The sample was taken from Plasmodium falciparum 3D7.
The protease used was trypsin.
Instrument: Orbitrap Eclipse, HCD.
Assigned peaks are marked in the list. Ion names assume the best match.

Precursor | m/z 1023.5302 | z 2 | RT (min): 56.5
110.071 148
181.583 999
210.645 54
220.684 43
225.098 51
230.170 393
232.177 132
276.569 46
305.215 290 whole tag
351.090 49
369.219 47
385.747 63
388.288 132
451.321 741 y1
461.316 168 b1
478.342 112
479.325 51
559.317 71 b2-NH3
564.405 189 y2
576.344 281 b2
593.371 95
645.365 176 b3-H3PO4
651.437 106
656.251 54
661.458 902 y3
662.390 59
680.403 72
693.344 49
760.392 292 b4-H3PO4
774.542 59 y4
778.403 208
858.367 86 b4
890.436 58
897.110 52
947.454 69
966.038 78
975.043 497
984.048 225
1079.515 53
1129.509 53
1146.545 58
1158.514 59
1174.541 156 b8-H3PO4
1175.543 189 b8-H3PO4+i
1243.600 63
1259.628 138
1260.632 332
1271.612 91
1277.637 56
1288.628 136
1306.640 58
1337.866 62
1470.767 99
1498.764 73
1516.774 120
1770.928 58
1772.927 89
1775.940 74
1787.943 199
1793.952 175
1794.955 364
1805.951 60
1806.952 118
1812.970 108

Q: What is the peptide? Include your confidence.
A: [+304.2071]-RDS[+79.9663]DEGNNIPLK[+304.2071]
Confidence: 99%

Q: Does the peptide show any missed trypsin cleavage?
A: 1 missed: after R1.

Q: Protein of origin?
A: Condensin complex subunit 1, putative (PF3D7_1403100, C6S3H2), residues 227 to 238.